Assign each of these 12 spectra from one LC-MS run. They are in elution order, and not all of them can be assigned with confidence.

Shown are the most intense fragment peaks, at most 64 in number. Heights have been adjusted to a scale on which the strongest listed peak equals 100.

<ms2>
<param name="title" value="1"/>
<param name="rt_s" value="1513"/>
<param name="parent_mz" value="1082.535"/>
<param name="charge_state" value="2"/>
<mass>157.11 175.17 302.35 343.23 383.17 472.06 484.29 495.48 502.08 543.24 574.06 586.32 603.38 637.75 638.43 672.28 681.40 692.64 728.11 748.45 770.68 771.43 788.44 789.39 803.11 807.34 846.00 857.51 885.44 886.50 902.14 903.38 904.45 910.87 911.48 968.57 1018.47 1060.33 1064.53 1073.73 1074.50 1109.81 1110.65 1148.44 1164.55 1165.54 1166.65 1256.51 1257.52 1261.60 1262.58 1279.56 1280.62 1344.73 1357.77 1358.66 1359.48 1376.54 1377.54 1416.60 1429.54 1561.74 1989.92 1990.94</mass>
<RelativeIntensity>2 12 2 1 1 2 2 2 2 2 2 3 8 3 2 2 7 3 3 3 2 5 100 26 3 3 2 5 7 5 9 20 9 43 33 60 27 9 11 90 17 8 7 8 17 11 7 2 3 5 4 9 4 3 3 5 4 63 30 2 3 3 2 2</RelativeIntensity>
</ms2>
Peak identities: 175.17 [y_1] | 788.44 [y_7] | 903.38 [y_8] | 637.75 [y_11++] | 681.40 [y_12++] | 910.87 [y_17++] | 968.57 [y_18++] | 803.11 [b_8] | 1261.60 [b_12] | 1376.54 [b_13] | 1989.92 [b_19] | 157.11 [y_1-H2O] | 771.43 [y_7-NH3] | 885.44 [y_8-H2O] | 1256.51 [y_11-H2O] | 1257.52 [y_11-NH3] | 1344.73 [y_12-NH3] | 902.14 [y_17-H2O++] | 383.17 [b_4-H2O] | 484.29 [b_5-H2O] | 1358.66 [b_13-H2O] | 1416.60 [b_14-NH3] | 603.38 [y_5 or b_6] | 1073.73 [p-H2O++] | 789.39 [y_7 isotope] | 904.45 [y_8 isotope] | 1262.58 [b_12 isotope] | 1377.54 [b_13 isotope] | 1990.94 [b_19 isotope]
Rank 1: LDDGTTAESTRNN[Deamidated]GKPALFR (good)
Chemical formula: C90H146N28O34
Explained intensity: 70%

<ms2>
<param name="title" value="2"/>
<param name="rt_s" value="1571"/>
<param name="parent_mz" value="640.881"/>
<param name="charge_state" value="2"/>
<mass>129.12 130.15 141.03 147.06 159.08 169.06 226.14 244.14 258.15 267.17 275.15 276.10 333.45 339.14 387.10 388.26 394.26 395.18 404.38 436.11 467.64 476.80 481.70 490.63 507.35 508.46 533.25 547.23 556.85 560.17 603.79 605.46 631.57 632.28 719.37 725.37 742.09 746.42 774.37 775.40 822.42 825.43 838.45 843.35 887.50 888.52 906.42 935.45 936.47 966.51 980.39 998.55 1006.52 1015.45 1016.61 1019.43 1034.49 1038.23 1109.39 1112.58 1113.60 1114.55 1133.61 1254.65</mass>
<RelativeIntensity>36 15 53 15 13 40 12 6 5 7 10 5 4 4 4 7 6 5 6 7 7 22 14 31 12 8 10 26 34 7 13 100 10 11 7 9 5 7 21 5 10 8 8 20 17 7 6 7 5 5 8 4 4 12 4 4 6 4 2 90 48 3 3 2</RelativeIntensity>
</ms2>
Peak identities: 147.06 [y_1] | 275.15 [y_2] | 388.26 [y_3] | 774.37 [y_7] | 887.50 [y_8] | 1015.45 [y_9] | 1112.58 [y_10] | 556.85 [y_10++] | 605.46 [y_11++] | 169.06 [b_2] | 394.26 [b_4] | 507.35 [b_5] | 1006.52 [b_10] | 129.12 [y_1-H2O] | 258.15 [y_2-NH3] | 998.55 [y_9-NH3] | 141.03 [a_2] | 775.40 [y_7 isotope] | 888.52 [y_8 isotope] | 1016.61 [y_9 isotope] | 1113.60 [y_10 isotope]
Rank 1: APPQISAEVLKK (firm)
Chemical formula: C58H101N15O17
Explained intensity: 59%

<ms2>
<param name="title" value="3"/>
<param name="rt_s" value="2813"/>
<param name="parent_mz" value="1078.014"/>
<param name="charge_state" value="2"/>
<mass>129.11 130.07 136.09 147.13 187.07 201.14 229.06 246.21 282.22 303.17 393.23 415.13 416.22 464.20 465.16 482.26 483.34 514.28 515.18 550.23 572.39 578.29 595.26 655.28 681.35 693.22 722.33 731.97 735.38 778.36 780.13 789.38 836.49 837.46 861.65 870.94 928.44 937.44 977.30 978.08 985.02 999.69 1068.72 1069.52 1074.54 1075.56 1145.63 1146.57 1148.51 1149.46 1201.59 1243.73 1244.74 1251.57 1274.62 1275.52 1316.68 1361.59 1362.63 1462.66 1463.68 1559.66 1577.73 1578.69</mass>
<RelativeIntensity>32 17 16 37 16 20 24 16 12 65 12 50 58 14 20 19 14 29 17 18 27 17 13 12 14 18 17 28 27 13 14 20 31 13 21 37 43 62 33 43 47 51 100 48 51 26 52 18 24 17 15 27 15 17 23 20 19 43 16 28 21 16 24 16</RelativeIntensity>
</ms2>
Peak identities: 147.13 [y_1] | 246.21 [y_2] | 303.17 [y_3] | 416.22 [y_4] | 572.39 [y_6] | 735.38 [y_7] | 836.49 [y_8] | 937.44 [y_9] | 1074.54 [y_10] | 1145.63 [y_11] | 1274.62 [y_12] | 1361.59 [y_13] | 681.35 [y_13++] | 1462.66 [y_14] | 731.97 [y_14++] | 1577.73 [y_15] | 789.38 [y_15++] | 870.94 [y_16++] | 928.44 [y_17++] | 985.02 [y_18++] | 187.07 [b_2] | 415.13 [b_4] | 578.29 [b_5] | 693.22 [b_6] | 129.11 [y_1-H2O] | 229.06 [y_2-NH3] | 1559.66 [y_15-H2O] | 282.22 [b_3-H2O] | 550.23 [a_5] | 1068.72 [p-H2O++] | 136.09 [Imm-Y] | 837.46 [y_8 isotope] | 1075.56 [y_10 isotope] | 1146.57 [y_11 isotope] | 1275.52 [y_12 isotope] | 1362.63 [y_13 isotope] | 1463.68 [y_14 isotope] | 1578.69 [y_15 isotope]
Rank 1: ADIDYN[Deamidated]TSEAHTTYGVIGVK (firm)
Chemical formula: C94H143N23O35
Explained intensity: 68%

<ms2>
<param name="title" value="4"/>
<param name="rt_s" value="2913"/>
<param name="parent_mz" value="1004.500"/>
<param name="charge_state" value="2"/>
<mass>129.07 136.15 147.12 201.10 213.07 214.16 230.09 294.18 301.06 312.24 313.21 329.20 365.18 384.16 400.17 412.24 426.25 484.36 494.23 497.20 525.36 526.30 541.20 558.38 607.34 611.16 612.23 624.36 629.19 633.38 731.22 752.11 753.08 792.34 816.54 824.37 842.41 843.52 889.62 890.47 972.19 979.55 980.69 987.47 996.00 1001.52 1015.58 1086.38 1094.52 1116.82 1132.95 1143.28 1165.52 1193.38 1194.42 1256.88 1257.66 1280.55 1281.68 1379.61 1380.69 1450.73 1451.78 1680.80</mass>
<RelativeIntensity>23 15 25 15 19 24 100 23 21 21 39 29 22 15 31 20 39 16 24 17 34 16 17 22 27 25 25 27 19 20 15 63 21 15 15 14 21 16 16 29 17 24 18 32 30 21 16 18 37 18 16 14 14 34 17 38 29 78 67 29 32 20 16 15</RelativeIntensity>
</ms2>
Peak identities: 147.12 [y_1] | 294.18 [y_2] | 365.18 [y_3] | 494.23 [y_4] | 607.34 [y_5] | 979.55 [y_8] | 1094.52 [y_9] | 1280.55 [y_11] | 1379.61 [y_12] | 1450.73 [y_13] | 230.09 [b_2] | 329.20 [b_3] | 558.38 [b_5] | 629.19 [b_6] | 129.07 [y_1-H2O] | 213.07 [b_2-NH3] | 312.24 [b_3-NH3] | 426.25 [b_4-NH3] | 541.20 [b_5-NH3] | 611.16 [b_6-H2O] | 612.23 [b_6-NH3] | 301.06 [a_3] | 1001.52 [a_10] | 980.69 [y_8 isotope] | 1281.68 [y_11 isotope] | 1451.78 [y_13 isotope]
Rank 1: TQVNN[Deamidated]AVSVDEKDIEAFK (tentative) / TQVN[Deamidated]NAVSVDEKDIEAFK (speculative)

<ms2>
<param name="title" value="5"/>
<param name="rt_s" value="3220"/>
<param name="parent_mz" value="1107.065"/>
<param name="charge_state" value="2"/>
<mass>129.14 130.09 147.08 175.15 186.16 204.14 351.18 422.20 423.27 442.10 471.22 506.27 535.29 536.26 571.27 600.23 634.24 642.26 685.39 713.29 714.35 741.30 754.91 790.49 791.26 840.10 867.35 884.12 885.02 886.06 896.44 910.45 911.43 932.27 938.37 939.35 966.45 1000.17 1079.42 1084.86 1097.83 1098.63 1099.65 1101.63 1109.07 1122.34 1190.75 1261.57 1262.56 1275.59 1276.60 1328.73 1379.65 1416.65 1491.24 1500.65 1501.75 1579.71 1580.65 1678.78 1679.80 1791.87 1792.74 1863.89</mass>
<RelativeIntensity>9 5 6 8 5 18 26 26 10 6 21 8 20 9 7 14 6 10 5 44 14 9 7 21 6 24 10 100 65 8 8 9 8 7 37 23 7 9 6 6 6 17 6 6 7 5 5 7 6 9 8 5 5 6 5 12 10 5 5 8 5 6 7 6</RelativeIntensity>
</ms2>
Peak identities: 147.08 [y_1] | 204.14 [y_2] | 351.18 [y_3] | 422.20 [y_4] | 535.29 [y_5] | 634.24 [y_6] | 1275.59 [y_12] | 1500.65 [y_15] | 471.22 [b_4] | 600.23 [b_5] | 713.29 [b_6] | 867.35 [b_8] | 938.37 [b_9] | 1379.65 [b_13] | 754.91 [b_14++] | 1579.71 [b_15] | 790.49 [b_15++] | 1678.78 [b_16] | 840.10 [b_16++] | 1791.87 [b_17] | 896.44 [b_17++] | 186.16 [y_2-H2O] | 1328.73 [y_13-H2O] | 685.39 [a_6] | 910.45 [a_9] | 129.14 [a_1 or y_1-H2O] | 423.27 [y_4 isotope] | 536.26 [y_5 isotope] | 714.35 [b_6 isotope] | 939.35 [b_9 isotope] | 1276.60 [y_12 isotope] | 1501.75 [y_15 isotope] | 1580.65 [b_15 isotope] | 1679.80 [b_16 isotope] | 1792.74 [b_17 isotope]
Rank 1: RQAN[Deamidated]ELPGAPSQEEAVIAFGK (fair) / RQ[Deamidated]ANELPGAPSQEEAVIAFGK (speculative)

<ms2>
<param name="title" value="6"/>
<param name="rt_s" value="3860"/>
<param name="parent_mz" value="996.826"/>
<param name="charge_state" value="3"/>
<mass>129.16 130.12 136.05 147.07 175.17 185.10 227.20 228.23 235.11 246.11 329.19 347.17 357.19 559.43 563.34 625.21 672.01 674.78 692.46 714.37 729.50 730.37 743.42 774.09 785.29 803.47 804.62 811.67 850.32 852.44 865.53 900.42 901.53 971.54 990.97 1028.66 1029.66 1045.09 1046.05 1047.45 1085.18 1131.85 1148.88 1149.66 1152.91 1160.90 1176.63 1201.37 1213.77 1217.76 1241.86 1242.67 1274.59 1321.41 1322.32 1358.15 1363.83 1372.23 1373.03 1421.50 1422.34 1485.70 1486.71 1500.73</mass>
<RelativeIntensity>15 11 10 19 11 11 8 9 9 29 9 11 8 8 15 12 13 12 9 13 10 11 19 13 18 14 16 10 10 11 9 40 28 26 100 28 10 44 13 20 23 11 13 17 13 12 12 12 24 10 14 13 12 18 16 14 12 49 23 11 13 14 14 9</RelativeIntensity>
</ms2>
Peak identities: 147.07 [y_1] | 246.11 [y_2] | 563.34 [y_5] | 1047.45 [y_9] | 1176.63 [y_10] | 1045.09 [y_18++] | 900.42 [b_8] | 971.54 [b_17++] | 1028.66 [b_18++] | 1085.18 [b_19++] | 1148.88 [b_20++] | 1213.77 [b_21++] | 1372.23 [b_24++] | 1421.50 [b_25++] | 357.19 [y_3-H2O] | 129.16 [a_1 or y_1-H2O] | 850.32 [b_15++ or y_22+++] | 990.97 [p-H2O+++]
Rank 1: RAVIESEN[Deamidated]SAERDQLLENLQEGMEVK (good)
Chemical formula: C123H206N36O48S
Explained intensity: 45%

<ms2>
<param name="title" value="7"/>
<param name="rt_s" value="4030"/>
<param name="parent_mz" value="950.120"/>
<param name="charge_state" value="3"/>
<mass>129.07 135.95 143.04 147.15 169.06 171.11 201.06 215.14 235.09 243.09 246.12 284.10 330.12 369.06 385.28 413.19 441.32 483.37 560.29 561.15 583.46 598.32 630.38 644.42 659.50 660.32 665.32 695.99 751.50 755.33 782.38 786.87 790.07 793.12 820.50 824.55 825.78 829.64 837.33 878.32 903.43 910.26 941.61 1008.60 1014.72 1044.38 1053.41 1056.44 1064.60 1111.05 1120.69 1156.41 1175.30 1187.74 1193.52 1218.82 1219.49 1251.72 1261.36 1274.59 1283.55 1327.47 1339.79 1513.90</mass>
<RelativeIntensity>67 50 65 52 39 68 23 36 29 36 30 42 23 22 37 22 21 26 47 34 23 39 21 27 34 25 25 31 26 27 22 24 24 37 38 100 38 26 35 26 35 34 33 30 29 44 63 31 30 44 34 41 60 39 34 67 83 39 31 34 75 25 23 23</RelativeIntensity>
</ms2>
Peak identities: 147.15 [y_1] | 246.12 [y_2] | 837.33 [y_7] | 1064.60 [y_9] | 1193.52 [y_10] | 910.26 [y_15++] | 1053.41 [y_18++] | 1175.30 [y_20++] | 1218.82 [y_21++] | 1339.79 [y_23++] | 171.11 [b_2] | 284.10 [b_3] | 413.19 [b_4] | 129.07 [y_1-H2O] | 143.04 [a_2]
Rank 1: AVIESENSAERDQLLENLQ[Deamidated]EGM[Oxidation]EVK (fair) / AVIESENSAERDQLLEN[Deamidated]LQEGM[Oxidation]EVK (speculative)

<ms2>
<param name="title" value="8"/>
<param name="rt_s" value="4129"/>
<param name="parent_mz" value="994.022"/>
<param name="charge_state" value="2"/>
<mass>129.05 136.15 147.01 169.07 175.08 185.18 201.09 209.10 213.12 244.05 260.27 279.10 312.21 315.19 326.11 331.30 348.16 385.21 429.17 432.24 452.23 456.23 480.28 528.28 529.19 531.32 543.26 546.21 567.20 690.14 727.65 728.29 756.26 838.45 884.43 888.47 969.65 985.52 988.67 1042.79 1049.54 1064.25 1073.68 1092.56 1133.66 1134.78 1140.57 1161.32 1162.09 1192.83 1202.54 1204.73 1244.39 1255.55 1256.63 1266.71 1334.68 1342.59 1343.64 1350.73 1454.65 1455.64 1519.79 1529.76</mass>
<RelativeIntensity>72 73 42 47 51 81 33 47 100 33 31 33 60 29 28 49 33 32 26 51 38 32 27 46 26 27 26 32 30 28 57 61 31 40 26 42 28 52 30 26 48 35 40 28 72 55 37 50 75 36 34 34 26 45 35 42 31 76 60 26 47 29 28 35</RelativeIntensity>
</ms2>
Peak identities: 147.01 [y_1] | 260.27 [y_2] | 331.30 [y_3] | 432.24 [y_4] | 531.32 [y_5] | 1140.57 [y_10] | 1255.55 [y_11] | 1342.59 [y_12] | 838.45 [y_15++] | 213.12 [b_2] | 312.21 [b_3] | 546.21 [b_5] | 129.05 [y_1-H2O] | 528.28 [b_5-H2O] | 185.18 [a_2] | 1256.63 [y_11 isotope] | 1343.64 [y_12 isotope]
Rank 1: IVVFSVSN[Deamidated]HEEDVVTALK (firm)
Chemical formula: C89H143N21O30
Explained intensity: 33%

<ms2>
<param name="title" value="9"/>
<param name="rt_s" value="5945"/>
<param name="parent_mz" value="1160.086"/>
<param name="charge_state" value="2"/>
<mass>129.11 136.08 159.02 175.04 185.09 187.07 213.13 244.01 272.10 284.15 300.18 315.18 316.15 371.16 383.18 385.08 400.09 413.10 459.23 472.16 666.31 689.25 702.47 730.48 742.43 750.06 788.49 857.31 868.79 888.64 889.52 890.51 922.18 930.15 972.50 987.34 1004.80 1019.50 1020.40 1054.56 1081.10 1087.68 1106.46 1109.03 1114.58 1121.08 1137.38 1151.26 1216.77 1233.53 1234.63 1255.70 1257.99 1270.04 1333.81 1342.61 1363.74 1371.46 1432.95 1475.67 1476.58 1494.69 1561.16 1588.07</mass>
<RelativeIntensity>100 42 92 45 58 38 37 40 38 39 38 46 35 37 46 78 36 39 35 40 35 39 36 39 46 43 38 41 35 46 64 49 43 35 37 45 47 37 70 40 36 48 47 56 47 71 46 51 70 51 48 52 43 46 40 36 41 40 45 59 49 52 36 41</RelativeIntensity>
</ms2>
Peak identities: 459.23 [y_4] | 689.25 [y_6] | 788.49 [y_7] | 889.52 [y_8] | 1020.40 [y_9] | 1233.53 [y_11] | 1475.67 [y_13] | 185.09 [b_2] | 272.10 [b_3] | 400.09 [b_4] | 972.50 [b_9] | 383.18 [b_4-NH3] | 244.01 [a_3] | 159.02 [Imm-W] | 1234.63 [y_11 isotope] | 1476.58 [y_13 isotope]
Rank 1: LASQLSGWELNVMTVDDLQAK picked at isotope +1 (fair) / LASQLSGWELN[Deamidated]VMTVDDLQAK (speculative)

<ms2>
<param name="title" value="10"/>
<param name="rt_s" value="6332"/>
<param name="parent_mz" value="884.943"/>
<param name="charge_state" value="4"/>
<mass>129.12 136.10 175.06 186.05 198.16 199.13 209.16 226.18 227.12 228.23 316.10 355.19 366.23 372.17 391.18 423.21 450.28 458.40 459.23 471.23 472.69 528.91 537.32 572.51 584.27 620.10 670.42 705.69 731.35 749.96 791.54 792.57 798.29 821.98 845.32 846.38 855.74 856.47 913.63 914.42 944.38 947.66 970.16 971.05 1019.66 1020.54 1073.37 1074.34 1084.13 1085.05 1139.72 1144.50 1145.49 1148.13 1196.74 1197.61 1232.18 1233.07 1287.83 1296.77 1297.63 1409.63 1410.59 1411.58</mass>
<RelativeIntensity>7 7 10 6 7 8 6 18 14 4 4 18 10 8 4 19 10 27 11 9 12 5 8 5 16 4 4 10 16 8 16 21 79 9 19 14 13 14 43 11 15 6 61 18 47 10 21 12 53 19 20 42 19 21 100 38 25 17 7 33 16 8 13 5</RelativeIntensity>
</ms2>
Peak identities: 175.06 [y_1] | 458.40 [y_4] | 620.10 [y_10++] | 791.54 [y_13++] | 970.16 [y_16++] | 1019.66 [y_17++] | 1084.13 [y_18++] | 1148.13 [y_19++] | 1196.74 [y_20++] | 798.29 [y_20+++] | 1232.18 [y_21++] | 821.98 [y_21+++] | 1296.77 [y_22++] | 209.16 [b_2] | 372.17 [b_3] | 471.23 [b_4] | 584.27 [b_5] | 731.35 [b_6] | 366.23 [b_6++] | 845.32 [b_7] | 423.21 [b_7++] | 944.38 [b_8] | 472.69 [b_8++] | 1073.37 [b_9] | 537.32 [b_9++] | 1144.50 [b_10] | 749.96 [b_13++] | 1287.83 [y_22-H2O++] | 855.74 [b_15++ or y_14++] | 913.63 [y_15++ or b_16++] | 136.10 [Imm-Y] | 459.23 [y_4 isotope] | 1074.34 [b_9 isotope] | 1145.49 [b_10 isotope]
Rank 1: AHYVLM[Oxidation]NVEAPQEVIDELETTFRFNDAVIR picked at isotope +1 (good)
Chemical formula: C157H243N41O50S
Explained intensity: 69%

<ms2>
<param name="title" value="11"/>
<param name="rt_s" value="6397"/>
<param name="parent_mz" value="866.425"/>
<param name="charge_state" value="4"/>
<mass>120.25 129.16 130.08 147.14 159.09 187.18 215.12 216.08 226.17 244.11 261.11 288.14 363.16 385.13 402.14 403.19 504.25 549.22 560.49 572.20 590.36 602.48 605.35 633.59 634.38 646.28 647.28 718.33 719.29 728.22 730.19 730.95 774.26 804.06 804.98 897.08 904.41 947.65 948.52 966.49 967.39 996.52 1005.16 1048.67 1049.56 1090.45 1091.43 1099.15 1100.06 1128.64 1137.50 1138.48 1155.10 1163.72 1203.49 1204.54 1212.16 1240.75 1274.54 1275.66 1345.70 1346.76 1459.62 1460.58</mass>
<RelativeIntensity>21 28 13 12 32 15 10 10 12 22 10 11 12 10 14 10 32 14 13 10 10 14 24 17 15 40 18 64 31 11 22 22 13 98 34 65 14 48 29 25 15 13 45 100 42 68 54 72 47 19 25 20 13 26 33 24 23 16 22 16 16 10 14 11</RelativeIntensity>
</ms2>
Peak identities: 147.14 [y_1] | 363.16 [y_3] | 549.22 [y_4] | 646.28 [y_5] | 774.26 [y_6] | 1090.45 [y_9] | 1203.49 [y_10] | 602.48 [y_10++] | 1274.54 [y_11] | 1345.70 [y_12] | 1459.62 [y_13] | 804.06 [y_14++] | 897.08 [y_15++] | 947.65 [y_16++] | 1005.16 [y_17++] | 1048.67 [y_18++] | 1099.15 [y_19++] | 1163.72 [y_20++] | 244.11 [b_2] | 504.25 [b_4] | 605.35 [b_5] | 718.33 [b_6] | 966.49 [b_8] | 1137.50 [b_10] | 159.09 [Imm-W] | 647.28 [y_5 isotope] | 719.29 [b_6 isotope] | 967.39 [b_8 isotope] | 1091.43 [y_9 isotope] | 1138.48 [b_10 isotope] | 1204.54 [y_10 isotope] | 1275.66 [y_11 isotope] | 1346.76 [y_12 isotope] | 1460.58 [y_13 isotope]
Rank 1: KN[Deamidated]FITLFTGNETSDTWFNAAIAMNKPWSEK (firm)
Chemical formula: C158H232N38O48S
Explained intensity: 68%

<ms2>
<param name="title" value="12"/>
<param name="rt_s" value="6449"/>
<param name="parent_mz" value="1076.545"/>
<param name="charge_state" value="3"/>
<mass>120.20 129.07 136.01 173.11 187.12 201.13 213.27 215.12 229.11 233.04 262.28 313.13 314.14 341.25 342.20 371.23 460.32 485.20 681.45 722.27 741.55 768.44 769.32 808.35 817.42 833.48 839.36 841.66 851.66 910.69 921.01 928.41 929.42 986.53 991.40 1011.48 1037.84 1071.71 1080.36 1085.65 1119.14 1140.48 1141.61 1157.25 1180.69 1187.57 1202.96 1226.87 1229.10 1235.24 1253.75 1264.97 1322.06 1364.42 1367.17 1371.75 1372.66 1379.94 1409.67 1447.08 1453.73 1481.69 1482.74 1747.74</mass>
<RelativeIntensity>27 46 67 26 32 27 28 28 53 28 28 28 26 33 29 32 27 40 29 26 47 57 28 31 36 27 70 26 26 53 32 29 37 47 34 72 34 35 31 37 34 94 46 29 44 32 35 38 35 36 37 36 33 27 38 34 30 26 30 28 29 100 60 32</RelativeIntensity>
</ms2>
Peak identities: 371.23 [y_3] | 485.20 [y_4] | 768.44 [y_7] | 839.36 [y_8] | 910.69 [y_9] | 1011.48 [y_10] | 1140.48 [y_11] | 1253.75 [y_12] | 1481.69 [y_14] | 741.55 [y_14++] | 1229.10 [y_23++] | 817.42 [b_14++] | 233.04 [a_2] | 120.20 [Imm-F] | 136.01 [Imm-Y] | 769.32 [y_7 isotope] | 1141.61 [y_11 isotope] | 1482.74 [y_14 isotope]
Rank 1: YPHLPYQFQASEN[Deamidated]GLPMIETAAGLLNPVR (tentative) / YPHLPYQFQ[Deamidated]ASENGLPMIETAAGLLNPVR (speculative) / YPHLPYQ[Deamidated]FQASENGLPMIETAAGLLNPVR (speculative)

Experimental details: Digest: trypsin. Data were collected with HCD fragmentation on Orbitrap Fusion. Fragments were measured at unit resolution, so match them within 0.5 m/z.